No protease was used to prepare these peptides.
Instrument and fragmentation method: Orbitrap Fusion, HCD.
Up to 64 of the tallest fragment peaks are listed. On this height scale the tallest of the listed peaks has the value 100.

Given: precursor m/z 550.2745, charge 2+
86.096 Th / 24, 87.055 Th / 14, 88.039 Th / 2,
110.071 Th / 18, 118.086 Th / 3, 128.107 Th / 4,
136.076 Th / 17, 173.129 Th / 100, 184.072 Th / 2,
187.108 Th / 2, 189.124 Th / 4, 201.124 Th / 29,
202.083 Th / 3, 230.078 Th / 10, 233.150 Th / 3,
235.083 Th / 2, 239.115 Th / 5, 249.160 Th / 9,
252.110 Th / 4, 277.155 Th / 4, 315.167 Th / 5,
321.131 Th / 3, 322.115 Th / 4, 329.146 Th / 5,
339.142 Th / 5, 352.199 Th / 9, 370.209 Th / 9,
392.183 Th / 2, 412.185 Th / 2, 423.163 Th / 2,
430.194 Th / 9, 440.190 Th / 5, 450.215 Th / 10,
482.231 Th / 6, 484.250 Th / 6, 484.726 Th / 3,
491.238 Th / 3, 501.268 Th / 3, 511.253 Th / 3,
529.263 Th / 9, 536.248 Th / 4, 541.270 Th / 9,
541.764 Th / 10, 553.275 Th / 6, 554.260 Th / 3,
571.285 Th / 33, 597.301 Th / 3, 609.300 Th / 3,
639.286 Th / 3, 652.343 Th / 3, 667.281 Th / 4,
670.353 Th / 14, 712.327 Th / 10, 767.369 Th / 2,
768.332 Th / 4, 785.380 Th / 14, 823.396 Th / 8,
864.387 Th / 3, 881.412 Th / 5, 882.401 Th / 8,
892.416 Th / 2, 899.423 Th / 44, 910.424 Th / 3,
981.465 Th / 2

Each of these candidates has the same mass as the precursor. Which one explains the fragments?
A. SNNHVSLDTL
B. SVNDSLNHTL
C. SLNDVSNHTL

The peptide is SLNDVSNHTL (C). Count the b and y ions that match: 4 for A, 5 for B and 13 for C.

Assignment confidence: secure
Ion assignments: 233.150 -> y_2, 370.209 -> y_3, 484.250 -> y_4, 571.285 -> y_5, 670.353 -> y_6, 785.380 -> y_7, 899.423 -> y_8, 450.215 -> y_8++, 201.124 -> b_2, 315.167 -> b_3, 430.194 -> b_4, 529.263 -> b_5, 484.726 -> b_9++, 352.199 -> y_3-H2O, 553.275 -> y_5-H2O, 554.260 -> y_5-NH3, 652.343 -> y_6-H2O, 767.369 -> y_7-H2O, 881.412 -> y_8-H2O, 882.401 -> y_8-NH3, 412.185 -> b_4-H2O, 511.253 -> b_5-H2O, 712.327 -> b_7-H2O, 173.129 -> a_2, 501.268 -> a_5, 541.270 -> precursor-H2O++, 541.764 -> precursor-NH3++, 184.072 -> int SN-H2O, 187.108 -> int VS, 202.083 -> int SN, 230.078 -> int ND, 239.115 -> int HT, 252.110 -> int NH, 321.131 -> int SNH-H2O, 329.146 -> int NDV, 339.142 -> int SNH, 440.190 -> int SNHT, 86.096 -> L/I immonium, 87.055 -> N immonium, 88.039 -> D immonium, 110.071 -> H immonium